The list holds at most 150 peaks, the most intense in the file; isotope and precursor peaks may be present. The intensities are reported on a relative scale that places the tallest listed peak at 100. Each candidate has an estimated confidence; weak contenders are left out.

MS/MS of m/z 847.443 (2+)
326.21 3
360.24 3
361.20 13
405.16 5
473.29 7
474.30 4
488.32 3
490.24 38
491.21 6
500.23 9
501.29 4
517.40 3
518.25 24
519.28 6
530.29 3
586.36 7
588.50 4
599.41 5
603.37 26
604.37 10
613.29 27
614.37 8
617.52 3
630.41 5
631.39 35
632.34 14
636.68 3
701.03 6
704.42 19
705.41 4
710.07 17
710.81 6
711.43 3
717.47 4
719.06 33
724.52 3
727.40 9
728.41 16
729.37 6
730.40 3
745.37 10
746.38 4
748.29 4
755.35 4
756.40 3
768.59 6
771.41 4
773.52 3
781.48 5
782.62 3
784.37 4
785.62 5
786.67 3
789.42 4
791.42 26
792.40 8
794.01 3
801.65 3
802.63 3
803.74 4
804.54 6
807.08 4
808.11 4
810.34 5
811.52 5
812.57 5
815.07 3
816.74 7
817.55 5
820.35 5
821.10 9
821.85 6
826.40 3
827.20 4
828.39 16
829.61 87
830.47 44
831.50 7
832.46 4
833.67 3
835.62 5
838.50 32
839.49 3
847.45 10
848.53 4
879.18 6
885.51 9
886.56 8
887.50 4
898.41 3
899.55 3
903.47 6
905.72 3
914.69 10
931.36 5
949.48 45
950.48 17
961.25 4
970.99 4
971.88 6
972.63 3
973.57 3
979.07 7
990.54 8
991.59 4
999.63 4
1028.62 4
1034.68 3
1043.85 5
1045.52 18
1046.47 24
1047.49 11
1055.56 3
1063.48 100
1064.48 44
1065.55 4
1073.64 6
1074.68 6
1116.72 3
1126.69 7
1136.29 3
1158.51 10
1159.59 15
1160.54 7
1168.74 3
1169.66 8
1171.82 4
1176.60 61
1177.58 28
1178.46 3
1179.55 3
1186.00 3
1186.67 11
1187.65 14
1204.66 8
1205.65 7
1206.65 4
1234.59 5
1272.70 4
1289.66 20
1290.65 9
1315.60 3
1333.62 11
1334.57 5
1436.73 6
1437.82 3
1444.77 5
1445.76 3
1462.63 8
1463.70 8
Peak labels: y3 at 361.20; y4 at 490.24; y5 at 603.37; y6 at 704.42; y7 at 791.42; y9 at 949.48; y10 at 1063.48; y11 at 1176.60; y12 at 1289.66; y13 at 1436.73; y13^2 at 719.06; b4 at 405.16; b5 at 518.25; b6 at 631.39; b7 at 745.37; b9 at 903.47; b10 at 990.54; b12 at 1204.66; b13 at 1333.62; b14 at 1462.63; y10-18 at 1045.52; y10-17 at 1046.47; y11-18 at 1158.51; y11-17 at 1159.59; y12-17 at 1272.70; y13-18^2 at 710.07; b5-18 at 500.23; b6-18 at 613.29; b7-18 at 727.40; b7-17 at 728.41; b8-18 at 828.39; b9-18 at 885.51; b10-17 at 973.57; b11-18 at 1073.64; b12-18 at 1186.67; b12-17 at 1187.65; b14-18 at 1444.77; a7 at 717.47; precursor-18^2 at 838.50; y4+i at 491.21; b5-18+i at 501.29; b5+i at 519.28; y5+i at 604.37; b6-18+i at 614.37; b6+i at 632.34; y6+i at 705.41; b7-17+i at 729.37; b7+i at 746.38; y7+i at 792.40; y9+i at 950.48; b10+i at 991.59; y10-17+i at 1047.49; y10+i at 1064.48; y11-17+i at 1160.54; y11+i at 1177.58; b12+i at 1205.65; y12+i at 1290.65; b13+i at 1334.57; y13+i at 1437.82; b14+i at 1463.70
What it could be: {"TGVFLLNTGSTIEEGR": "99%"}
Elemental formula: C73H120N20O26
Share of listed intensity explained: 65%

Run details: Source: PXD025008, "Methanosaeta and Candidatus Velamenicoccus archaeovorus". Sample conditions: run type: fraction series; organism: Methanosaeta and Candidatus Velamenicoccus archaeovorus (enrichment culture); material: cells; medium: methanogenic medium with limonene as carbon source; fraction: gel slice 10. Digested with trypsin. For these measurements the instrument was LTQ Orbitrap Velos and fragmentation was done by CID. Expect fragment mass errors of up to 0.5 m/z.